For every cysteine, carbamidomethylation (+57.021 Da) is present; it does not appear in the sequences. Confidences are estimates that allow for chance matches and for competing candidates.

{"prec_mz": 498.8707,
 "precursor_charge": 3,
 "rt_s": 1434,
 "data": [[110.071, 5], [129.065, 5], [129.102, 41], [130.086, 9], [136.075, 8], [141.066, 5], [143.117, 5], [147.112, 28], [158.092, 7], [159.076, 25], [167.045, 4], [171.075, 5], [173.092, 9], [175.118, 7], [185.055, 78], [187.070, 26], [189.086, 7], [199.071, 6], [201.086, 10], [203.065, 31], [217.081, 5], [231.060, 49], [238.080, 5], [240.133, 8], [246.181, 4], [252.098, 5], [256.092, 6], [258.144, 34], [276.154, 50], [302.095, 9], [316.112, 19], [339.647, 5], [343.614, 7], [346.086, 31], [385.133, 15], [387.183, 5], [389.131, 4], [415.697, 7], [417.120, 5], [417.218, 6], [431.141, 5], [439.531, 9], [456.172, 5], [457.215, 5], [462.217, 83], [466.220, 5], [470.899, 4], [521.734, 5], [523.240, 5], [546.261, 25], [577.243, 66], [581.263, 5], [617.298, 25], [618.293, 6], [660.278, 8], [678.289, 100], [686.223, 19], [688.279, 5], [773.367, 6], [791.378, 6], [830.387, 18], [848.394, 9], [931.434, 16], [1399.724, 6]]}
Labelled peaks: y1-H2O (129.102); y1-NH3 (130.086); int TG-H2O (141.066); y1 (147.112); int TG (159.076); int AE-CO (173.092); int DA (187.070); int TD-CO (189.086); int TD-H2O (199.071); int AE (201.086); a2 (203.065); int TD (217.081); b2 (231.060); y2-H2O (258.144); y2 (276.154); int DDA (302.095); int DAE (316.112); y6 2+ (339.647); b3 (346.086); y3-H2O (387.183); a4 (389.131); y8-H2O 2+ (415.697); b4 (417.120); int DDAE (431.141); y4 (462.217); y9-H2O 2+ (466.220); y5 (577.243); y6-H2O (660.278); y6 (678.289); b7-H2O (686.223); y7-H2O (773.367); y7 (791.378); y8-H2O (830.387); y8 (848.394); y9-H2O (931.434)
Possible sequences:
1) DDDAETGLTDGEEK [0.99]
Modified residues: none
Chemical formula: C58H91N15O31
Calculated monoisotopic mass: 1493.6005 Da
Mass error: -6.9 ppm
Source protein: Synaptotagmin-1 (SYT1, P21579)
Species: Homo sapiens
Order taken from the database: E5-T6, G11-E12

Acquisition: The sample was prepared from Homo sapiens. Cleavage enzyme: trypsin. The technique used to fragment the peptides was HCD.